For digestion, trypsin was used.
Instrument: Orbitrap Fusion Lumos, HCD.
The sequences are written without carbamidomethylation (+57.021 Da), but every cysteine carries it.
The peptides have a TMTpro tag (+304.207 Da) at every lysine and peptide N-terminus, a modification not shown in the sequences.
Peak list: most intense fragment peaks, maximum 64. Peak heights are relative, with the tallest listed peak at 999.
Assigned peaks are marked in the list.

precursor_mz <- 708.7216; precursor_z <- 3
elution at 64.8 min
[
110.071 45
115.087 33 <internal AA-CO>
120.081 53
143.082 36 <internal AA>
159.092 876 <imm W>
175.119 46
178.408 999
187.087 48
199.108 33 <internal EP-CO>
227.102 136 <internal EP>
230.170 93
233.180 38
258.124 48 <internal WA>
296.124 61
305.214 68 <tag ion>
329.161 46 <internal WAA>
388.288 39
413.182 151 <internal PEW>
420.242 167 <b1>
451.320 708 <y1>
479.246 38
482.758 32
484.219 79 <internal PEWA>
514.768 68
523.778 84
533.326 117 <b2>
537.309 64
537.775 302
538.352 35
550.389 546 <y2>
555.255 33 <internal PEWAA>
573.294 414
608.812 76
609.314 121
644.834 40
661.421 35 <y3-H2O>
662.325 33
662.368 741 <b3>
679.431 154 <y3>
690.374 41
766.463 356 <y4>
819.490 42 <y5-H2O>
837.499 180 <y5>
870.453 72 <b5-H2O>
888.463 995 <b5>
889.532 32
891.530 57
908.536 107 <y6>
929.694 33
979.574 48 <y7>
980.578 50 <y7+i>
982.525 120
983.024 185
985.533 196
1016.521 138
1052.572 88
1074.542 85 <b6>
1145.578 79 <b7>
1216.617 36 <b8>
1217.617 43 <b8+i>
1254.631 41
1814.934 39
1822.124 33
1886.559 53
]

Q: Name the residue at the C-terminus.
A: Residue: lysine (K).

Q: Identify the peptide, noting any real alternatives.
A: N(+0.98)LEPEWAAAASEVK
Posterior probability: 0.99

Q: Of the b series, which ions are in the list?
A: b1, b2, b3, b5, b6, b7 and b8.

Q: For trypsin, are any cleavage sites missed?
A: None were missed.

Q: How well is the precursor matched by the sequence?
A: The computed m/z is 708.7205; the error is therefore +1.6 ppm.

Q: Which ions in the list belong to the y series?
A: y1, y2, y3, y4, y5, y6 and y7.